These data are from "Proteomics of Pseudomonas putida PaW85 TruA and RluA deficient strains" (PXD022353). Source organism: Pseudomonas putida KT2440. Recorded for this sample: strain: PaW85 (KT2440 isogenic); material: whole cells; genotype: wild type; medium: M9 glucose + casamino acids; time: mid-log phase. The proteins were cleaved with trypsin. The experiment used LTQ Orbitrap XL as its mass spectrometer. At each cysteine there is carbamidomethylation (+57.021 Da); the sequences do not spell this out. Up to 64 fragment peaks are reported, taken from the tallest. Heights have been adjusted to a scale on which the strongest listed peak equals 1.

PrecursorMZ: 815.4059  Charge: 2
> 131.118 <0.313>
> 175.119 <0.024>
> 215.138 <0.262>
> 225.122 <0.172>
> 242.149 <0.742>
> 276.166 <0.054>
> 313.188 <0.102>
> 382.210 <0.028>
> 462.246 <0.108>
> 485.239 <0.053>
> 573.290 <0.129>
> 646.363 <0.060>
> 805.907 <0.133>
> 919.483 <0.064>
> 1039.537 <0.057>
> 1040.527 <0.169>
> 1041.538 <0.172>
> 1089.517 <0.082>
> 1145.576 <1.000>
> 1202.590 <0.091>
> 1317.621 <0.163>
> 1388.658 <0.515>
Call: LQAGDPECLALWTR - confident
Mods: only the fixed ones | Molecular formula: C71H112N20O22S | Intensity explained: 71% | Backbone bonds with an ion: 8 of 13 | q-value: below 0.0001 | Protein: Arginine--tRNA ligase (argS, Q88CU1) | Measured neutral mass: 1628.797 Da
Peak annotations:
y1	175.12
b2-NH3	225.12
b2	242.15
y2	276.17
b3	313.19
y3	462.25
b5	485.24
y9^2	573.29
y5	646.36
y7	919.48
y9	1145.58
y11	1317.62
y12	1388.66